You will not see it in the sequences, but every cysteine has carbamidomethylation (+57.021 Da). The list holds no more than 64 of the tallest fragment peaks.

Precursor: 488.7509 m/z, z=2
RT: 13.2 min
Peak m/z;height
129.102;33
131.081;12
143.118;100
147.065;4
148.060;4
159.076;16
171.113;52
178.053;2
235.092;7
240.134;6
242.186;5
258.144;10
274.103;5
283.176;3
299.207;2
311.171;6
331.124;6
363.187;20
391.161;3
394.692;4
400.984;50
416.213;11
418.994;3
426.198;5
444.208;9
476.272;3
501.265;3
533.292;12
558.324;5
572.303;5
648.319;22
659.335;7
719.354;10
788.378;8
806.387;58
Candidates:
  AVSADGLKSE (99%)
Modifications: none; Bonds covered: 8 of 9; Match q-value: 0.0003; Precursor neutral mass: 975.487 Da; Order not shown by the fragments: A1-V2
Peak assignments: 131.081 = SA-CO internal, 143.118 = a2, 148.060 = y1, 159.076 = SA internal, 171.113 = b2, 235.092 = y2, 240.134 = b3-H2O, 242.186 = LK internal, 258.144 = b3, 274.103 = SAD internal, 299.207 = GLK internal, 311.171 = b4-H2O, 331.124 = SADG internal, 363.187 = y3, 394.692 = y8-H2O^2, 416.213 = a5, 426.198 = b5-H2O, 444.208 = b5, 476.272 = y4, 533.292 = y5, 648.319 = y6, 719.354 = y7, 788.378 = y8-H2O, 806.387 = y8

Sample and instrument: Experimental condition: material: biological traces on historical clothing; extract: SDS-PAGE single band, trypsin digest. The protease used was trypsin. MS used: Orbitrap Astral.